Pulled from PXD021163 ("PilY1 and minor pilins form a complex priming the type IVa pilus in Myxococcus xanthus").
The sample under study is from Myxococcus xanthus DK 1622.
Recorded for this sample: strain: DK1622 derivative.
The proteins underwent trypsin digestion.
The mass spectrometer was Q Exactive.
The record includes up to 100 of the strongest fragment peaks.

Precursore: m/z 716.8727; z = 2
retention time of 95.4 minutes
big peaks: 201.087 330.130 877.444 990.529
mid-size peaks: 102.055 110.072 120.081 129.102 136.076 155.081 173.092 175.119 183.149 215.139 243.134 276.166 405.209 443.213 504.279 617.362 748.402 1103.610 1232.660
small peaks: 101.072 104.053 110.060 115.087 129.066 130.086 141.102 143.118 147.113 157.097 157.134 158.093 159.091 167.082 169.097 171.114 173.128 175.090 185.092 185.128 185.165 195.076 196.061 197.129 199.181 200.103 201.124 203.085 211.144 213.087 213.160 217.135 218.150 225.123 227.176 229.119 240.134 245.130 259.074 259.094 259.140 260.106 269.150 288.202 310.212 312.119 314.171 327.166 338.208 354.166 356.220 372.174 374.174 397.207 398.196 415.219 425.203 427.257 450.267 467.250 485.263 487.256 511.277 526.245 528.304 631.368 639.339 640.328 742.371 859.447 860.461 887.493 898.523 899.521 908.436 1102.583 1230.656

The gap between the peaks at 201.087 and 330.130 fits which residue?
The observed gap, 129.043, agrees with the residue mass of glutamate (E), 129.043.

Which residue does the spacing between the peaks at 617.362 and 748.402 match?
The interval measures 131.040 and matches methionine (M), residue mass 131.040.

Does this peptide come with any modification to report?
Negative.

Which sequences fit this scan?
AEELLEMLVETR
Chance of being right: 99%

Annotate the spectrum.
102.055: immonium E | 104.053: immonium M | 158.093: y1-NH3 | 173.092: a2 | 175.119: y1 | 185.165: internal LV-CO | 199.181: internal LL-CO | 201.087: b2 | 201.124: internal VE-CO | 213.160: internal LV | 215.139: internal EL-CO | 217.135: internal ML-CO | 225.123: internal EL-H2O | 227.176: internal LL | 229.119: internal VE | 243.134: internal EL | 245.130: internal ML | 259.094: internal EE | 259.140: y2-NH3 | 276.166: y2 | 312.119: b3-H2O | 330.130: b3 | 338.208: internal ELL-H2O | 354.166: internal EEL-H2O | 356.220: internal ELL | 372.174: internal EEL | 374.174: internal LEM | 405.209: y3 | 415.219: a4 | 425.203: b4-H2O | 443.213: b4 | 485.263: internal EELL | 487.256: y4-NH3 | 504.279: y4 | 617.362: y5 | 748.402: y6 | 877.444: y7 | 990.529: y8 | 1103.610: y9 | 1232.660: y10

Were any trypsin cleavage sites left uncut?
None present.

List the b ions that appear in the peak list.
b2, b3 and b4.

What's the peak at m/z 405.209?
m/z 405.209 is due to y3, that is, the last 3 residues (ETR), charge 1+.